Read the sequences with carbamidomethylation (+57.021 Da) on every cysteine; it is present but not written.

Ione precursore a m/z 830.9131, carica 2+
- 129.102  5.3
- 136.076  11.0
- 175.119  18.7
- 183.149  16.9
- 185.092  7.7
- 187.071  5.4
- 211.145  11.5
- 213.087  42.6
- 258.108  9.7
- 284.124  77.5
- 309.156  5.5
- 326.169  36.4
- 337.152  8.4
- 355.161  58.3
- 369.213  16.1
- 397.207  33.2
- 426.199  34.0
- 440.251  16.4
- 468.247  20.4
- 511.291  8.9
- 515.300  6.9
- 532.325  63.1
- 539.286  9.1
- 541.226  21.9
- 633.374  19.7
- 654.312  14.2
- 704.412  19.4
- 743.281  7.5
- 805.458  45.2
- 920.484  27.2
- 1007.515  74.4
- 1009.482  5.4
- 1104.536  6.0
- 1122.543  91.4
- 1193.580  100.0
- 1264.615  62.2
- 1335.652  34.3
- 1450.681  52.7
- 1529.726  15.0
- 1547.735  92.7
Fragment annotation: y1 175.119 | y4 532.325 | y5 633.374 | y6 704.412 | y7 805.458 | y8 920.484 | y9 1007.515 | y10 1122.543 | y11 1193.580 | y12 1264.615 | y13 1335.652 | y14 1450.681 | y15 1547.735 | b2 211.145 | b3 326.169 | b4 397.207 | b5 468.247 | b6 539.286 | b7 654.312 | y4-NH3 515.300 | y10-H2O 1104.536 | y15-H2O 1529.726 | a2 183.149 | a4 369.213 | a5 440.251 | a6 511.291 | internal PD-CO 185.092 | internal DA 187.071 | internal PD 213.087 | internal DAA 258.108 | internal PDA 284.124 | internal PDAA 355.161 | internal PDAAA 426.199 | internal PDAAAD 541.226
Proposed peptide: IPDAAADSDTATPFLR, probability 0.99
Modified residues: none
Formula: C72H113N19O26
Precursor mass error: +0.7 ppm
Bond coverage: 13 of 15
Order not fixed by the main ion series: P13-L15

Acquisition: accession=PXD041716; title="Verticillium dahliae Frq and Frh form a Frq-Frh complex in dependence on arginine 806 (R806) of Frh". Organism(s): Verticillium dahliae JR2. Sample details: strain: JR2; material: mycelium; medium: simulated xylem medium; time: 2 days; extract: GFP pull-down eluate. Cleaved with trypsin. Mass spectrometer used: Q Exactive HF. Charge deconvolution was applied to those fragments whose charge was readable.